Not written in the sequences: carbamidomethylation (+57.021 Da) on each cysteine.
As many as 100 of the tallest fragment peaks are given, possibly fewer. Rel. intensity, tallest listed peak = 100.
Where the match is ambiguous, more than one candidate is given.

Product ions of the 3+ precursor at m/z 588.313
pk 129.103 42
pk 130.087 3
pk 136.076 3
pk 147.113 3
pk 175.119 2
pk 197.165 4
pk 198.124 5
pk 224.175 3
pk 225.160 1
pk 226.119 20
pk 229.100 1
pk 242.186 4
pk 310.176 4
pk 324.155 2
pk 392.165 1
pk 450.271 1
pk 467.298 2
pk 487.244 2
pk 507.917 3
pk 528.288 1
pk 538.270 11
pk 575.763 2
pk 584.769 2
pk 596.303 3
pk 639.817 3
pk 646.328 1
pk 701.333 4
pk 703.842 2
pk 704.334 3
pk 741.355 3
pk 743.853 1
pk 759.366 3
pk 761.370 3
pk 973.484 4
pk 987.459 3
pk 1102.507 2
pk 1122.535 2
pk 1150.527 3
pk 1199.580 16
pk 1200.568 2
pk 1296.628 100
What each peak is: 129.10 (y1-H2O), 130.09 (y1-NH3), 136.08 (immonium Y), 147.11 (y1), 198.12 (int PQ-CO), 224.18 (b2-H2O), 225.16 (b2-NH3), 226.12 (int PQ), 229.10 (int PM), 242.19 (b2), 310.18 (y2), 324.16 (int PPE), 392.17 (int YPM), 450.27 (b4-NH3), 467.30 (b4), 487.24 (y8++), 507.92 (y13+++), 538.27 (y4), 596.30 (int PPEGSK), 639.82 (y11-H2O++), 701.33 (y5), 703.84 (y12-H2O++), 704.33 (y12-NH3++), 761.37 (y13++), 973.48 (y8), 1199.58 (y10), 1296.63 (y11)
Proposed sequence: KLPQPPEGSKYPMYK
How sure: 0.99
Mods: none
Chemical formula: C82H127N19O22S
Observed mass: 1761.917 Da
Order taken from the database: K1-L2, P3-Q4, P6-E7, G8-K10, P12-M13

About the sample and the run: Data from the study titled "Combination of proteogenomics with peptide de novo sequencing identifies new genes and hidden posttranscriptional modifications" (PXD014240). The sample was sourced from Sordaria macrospora. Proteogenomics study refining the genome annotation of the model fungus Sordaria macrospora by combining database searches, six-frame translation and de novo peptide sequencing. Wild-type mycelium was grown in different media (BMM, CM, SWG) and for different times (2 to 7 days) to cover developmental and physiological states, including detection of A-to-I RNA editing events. The digestion used trypsin.